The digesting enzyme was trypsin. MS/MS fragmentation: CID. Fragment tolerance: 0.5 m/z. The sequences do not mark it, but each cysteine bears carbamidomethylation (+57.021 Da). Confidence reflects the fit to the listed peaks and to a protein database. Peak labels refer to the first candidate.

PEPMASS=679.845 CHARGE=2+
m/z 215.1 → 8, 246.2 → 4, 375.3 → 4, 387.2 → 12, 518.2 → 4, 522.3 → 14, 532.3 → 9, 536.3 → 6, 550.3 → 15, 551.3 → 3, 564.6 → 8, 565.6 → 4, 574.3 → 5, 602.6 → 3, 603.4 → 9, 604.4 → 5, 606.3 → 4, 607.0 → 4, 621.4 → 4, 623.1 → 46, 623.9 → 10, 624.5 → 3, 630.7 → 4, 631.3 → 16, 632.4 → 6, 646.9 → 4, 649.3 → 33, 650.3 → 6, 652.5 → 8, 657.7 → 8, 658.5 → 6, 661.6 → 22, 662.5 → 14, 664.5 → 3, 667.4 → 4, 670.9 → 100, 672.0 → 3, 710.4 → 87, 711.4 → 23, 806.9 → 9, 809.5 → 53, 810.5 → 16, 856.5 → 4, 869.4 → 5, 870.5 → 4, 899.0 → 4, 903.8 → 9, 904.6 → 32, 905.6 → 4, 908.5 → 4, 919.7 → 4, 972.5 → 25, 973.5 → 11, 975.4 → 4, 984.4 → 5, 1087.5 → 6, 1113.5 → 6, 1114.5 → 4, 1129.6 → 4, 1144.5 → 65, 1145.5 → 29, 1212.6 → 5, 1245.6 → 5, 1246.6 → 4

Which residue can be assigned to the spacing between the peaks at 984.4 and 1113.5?
Peak-to-peak difference 129.1; matches glutamate (E), residue mass 129.0.

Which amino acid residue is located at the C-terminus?
Lysine (K)

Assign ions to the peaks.
y2 246.2
y3 375.3
y4 522.3
y6 710.4
y7 809.5
y8 972.5
y9 1087.5
y10 1144.5
y11 1245.6
b2 215.1
b4 387.2
b5 550.3
b6 649.3
b9 984.4
b10 1113.5
b11 1212.6
y5-NH3 606.3
b5-H2O 532.3
b6-H2O 631.3
a6 621.4
y11^2+ or y5 623.1
p-H2O^2+ 670.9
b5 M+1 551.3
b6-H2O M+1 632.4
b6 M+1 650.3
y6 M+1 711.4
y7 M+1 810.5
y8 M+1 973.5
b10 M+1 1114.5
y10 M+1 1145.5
y11 M+1 1246.6

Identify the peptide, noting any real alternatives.
1) LTGDYVSTFEVK: near certain, 99%

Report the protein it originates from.
fumarate hydratase (CGI_10019072, K1QCF5), residues 51 to 62 (shared; other genes: 1).